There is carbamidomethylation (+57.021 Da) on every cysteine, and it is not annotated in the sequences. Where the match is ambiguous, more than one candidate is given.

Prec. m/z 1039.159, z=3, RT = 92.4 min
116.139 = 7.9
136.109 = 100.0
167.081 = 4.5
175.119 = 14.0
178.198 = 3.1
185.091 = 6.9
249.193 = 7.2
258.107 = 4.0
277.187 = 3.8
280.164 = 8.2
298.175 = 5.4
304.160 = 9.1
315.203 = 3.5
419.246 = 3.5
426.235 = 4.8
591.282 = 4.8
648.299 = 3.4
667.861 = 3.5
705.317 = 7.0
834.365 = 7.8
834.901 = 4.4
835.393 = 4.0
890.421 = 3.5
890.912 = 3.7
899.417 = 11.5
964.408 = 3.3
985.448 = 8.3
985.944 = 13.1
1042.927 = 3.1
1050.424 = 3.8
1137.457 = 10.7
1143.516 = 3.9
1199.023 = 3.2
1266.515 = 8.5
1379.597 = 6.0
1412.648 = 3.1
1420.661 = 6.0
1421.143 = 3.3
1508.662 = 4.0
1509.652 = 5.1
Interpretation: (me2+4)-MLPSLQESLDGDEK(me2+4)ELESSEEGGSAEER
Conf.: 90%
PTMs: a deuterated dimethyl label on the N-terminus and a deuterated dimethyl label on K14
Chemical formula: C127H199[2H]8N33O55S
Calculated monoisotopic mass: 3114.4638 Da
Share of listed intensity explained: 85%
Cleavages seen: 15 of 27
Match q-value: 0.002
Observed mass: 3114.455 Da
Peak labels: y1 (175.119); y2 (304.160); y5 (591.282); y6 (648.299); y7 (705.317); y8 (834.365); y10 (1050.424); y11 (1137.457); y12 (1266.515); y13 (1379.597); y14 (1508.662); y15^2 (834.901); y16^2 (899.417); y18^2 (985.448); b2 (277.187); y16-H2O^2 (890.421); y16-NH3^2 (890.912); y22-NH3^2 (1199.023); a1 (136.109); a2 (249.193); int(PS-H2O) (167.081); int(PS) (185.091); int(QE) (258.107); int(LPS-H2O) (280.164); int(LPS) (298.175); int(EK(me2+4)E) (419.246); int(PSLQ) (426.235); y18^2 13C (985.944)

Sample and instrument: Origin (species): Mus musculus. Cleavage enzyme: trypsin. Acquired on LTQ Orbitrap with HCD.